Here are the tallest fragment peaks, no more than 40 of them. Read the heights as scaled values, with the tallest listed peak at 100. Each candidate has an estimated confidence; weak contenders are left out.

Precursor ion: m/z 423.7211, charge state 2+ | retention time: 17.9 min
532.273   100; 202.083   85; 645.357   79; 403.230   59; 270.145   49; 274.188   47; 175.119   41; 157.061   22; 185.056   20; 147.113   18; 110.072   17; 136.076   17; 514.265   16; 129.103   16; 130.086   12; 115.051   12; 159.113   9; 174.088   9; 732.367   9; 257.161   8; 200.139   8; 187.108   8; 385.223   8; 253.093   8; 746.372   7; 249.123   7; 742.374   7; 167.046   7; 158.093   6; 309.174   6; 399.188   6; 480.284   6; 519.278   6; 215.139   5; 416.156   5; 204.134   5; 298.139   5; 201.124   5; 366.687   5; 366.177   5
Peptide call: SNLAGAE(+57.02)K
Posterior probability: 70%
Also possible: another sequence or form 30%
Neutral mass: 845.428 Da
What each peak is:
147.113  y1 +K
532.273  y5
645.357  y6 +L
202.083  b2 +SN
514.265  b6
129.103  y1-H2O
130.086  y1-NH3
742.374  y7-NH3
185.056  b2-NH3
298.139  b3-NH3
174.088  a2

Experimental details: Origin (species): Homo sapiens. The protease here was trypsin. Fragment spectra were generated by HCD and measured on Q Exactive.